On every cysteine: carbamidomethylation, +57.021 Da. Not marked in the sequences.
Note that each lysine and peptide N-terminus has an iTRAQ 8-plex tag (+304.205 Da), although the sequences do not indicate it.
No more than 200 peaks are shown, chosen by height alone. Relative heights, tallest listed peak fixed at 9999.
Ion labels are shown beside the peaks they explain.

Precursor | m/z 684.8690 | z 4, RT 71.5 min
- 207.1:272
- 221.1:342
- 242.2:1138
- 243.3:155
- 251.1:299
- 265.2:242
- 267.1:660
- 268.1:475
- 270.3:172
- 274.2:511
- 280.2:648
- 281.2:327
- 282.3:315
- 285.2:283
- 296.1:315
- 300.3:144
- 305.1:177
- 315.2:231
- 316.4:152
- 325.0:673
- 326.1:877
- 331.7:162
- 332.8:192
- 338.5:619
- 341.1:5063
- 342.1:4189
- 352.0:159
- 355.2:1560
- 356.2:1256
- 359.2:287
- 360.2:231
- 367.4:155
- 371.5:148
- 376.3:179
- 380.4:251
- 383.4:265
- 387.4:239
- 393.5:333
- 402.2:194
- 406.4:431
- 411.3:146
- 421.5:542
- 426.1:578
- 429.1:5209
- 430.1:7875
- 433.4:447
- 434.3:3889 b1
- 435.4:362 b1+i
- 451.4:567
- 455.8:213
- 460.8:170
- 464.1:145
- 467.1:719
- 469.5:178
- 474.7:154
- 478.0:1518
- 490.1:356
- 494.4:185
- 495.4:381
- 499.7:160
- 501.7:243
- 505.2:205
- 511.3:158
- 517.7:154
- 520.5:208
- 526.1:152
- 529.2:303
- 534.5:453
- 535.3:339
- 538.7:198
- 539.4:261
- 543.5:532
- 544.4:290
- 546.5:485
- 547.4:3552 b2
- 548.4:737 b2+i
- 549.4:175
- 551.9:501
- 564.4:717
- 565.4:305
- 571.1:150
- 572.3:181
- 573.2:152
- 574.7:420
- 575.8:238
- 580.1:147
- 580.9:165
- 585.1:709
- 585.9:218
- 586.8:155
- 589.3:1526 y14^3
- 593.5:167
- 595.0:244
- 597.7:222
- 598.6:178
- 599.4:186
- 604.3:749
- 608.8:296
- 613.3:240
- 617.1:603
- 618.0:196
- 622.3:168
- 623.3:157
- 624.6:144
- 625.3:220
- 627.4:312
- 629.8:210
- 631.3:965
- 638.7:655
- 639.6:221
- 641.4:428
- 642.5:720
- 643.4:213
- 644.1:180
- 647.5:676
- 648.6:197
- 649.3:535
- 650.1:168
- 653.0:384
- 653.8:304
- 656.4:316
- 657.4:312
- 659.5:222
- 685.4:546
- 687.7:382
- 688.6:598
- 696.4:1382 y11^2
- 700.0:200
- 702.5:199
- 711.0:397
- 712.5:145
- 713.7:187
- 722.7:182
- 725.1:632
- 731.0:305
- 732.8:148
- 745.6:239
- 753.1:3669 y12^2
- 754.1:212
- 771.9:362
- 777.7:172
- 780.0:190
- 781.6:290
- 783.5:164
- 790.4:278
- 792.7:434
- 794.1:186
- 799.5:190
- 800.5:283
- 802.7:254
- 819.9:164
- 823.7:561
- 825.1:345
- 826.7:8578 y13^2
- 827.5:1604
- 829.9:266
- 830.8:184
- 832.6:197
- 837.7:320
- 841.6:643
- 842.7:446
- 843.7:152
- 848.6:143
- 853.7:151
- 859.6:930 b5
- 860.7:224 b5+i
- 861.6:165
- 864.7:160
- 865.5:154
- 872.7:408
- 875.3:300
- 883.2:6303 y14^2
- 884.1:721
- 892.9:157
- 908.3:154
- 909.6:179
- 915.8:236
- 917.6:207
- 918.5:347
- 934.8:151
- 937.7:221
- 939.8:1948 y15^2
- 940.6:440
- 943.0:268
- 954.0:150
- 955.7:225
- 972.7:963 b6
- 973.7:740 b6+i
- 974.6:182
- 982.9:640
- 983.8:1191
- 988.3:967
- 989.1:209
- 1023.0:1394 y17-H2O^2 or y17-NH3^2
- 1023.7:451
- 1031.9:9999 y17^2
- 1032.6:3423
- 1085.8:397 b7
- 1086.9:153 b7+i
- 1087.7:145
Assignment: ELQPSIIFIDEVDSLLCERR
Certainty: confident, 99%
Mods: only the fixed ones | Bonds covered: 8 of 19 | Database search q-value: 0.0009 | Measured neutral mass: 2735.447 Da | Order not shown by the fragments: P4-S5, D10-R20

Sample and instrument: The sample originates from Rattus rattus. Sample details: material: INS-1E insulinoma cells; strain: INS-1E. Proteins were proteolysed with trypsin. Fragmentation: CID; instrument: LTQ Orbitrap Velos. Fragment tolerance: 0.5 m/z.